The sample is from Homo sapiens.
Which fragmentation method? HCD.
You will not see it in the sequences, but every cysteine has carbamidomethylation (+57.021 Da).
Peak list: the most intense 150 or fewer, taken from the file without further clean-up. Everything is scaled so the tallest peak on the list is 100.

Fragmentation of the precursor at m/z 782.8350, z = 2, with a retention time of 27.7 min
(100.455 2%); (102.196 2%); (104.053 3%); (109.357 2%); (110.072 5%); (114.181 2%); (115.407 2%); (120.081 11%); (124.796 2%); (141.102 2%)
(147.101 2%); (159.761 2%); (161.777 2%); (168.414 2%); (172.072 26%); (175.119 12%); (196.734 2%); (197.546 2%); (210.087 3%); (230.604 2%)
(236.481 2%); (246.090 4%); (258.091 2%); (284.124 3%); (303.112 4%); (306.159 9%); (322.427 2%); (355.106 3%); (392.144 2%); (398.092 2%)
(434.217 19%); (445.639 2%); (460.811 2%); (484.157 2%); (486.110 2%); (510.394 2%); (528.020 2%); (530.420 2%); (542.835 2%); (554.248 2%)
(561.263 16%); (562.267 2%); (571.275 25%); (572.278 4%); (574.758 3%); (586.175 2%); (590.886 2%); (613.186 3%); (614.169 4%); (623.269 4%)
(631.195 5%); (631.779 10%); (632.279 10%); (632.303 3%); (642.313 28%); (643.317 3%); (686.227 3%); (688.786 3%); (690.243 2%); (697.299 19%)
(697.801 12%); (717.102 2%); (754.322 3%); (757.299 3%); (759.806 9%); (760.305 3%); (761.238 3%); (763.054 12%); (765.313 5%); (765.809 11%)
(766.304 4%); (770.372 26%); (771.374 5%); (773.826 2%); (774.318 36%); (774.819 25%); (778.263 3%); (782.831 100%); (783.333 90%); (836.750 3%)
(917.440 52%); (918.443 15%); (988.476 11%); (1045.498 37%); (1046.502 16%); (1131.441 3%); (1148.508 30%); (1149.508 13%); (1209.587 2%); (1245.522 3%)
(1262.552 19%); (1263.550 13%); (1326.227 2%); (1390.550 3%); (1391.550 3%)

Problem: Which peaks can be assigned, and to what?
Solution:
imm. M	104.053
imm. H	110.072
imm. F	120.081
y1	175.119
b2	246.090
y2	306.159
y3	434.217
y4-NH3	554.248
y4	571.275
y4 iso1	572.278
b6-NH3	631.195
y5	642.313
y5 iso1	643.317
y6	770.372
y6 iso1	771.374
parent-H2O++	773.826
parent-NH3++	774.318
parent-NH3++ iso1	774.819
b7-NH3	778.263
parent++	782.831
parent++ iso1	783.333
y7	917.440
y7 iso1	918.443
y8	988.476
y9	1045.498
y9 iso1	1046.502
b10	1131.441
b12	1390.550
b12 iso1	1391.550

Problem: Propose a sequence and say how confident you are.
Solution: NMNCGAFQAHQMR 0.99

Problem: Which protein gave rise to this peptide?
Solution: E3 ubiquitin-protein ligase TRIM33 (TRIM33, Q9UPN9), residues 579 to 591.

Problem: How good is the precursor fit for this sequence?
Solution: The calculated m/z comes out at 782.8319, for an error of +3.9 ppm.

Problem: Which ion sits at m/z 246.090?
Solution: You are looking at b2 at m/z 246.090, which corresponds to the first 2 residues (NM), charge 1+.

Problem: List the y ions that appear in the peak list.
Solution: y1, y2, y3, y4, y5, y6, y7, y8 and y9.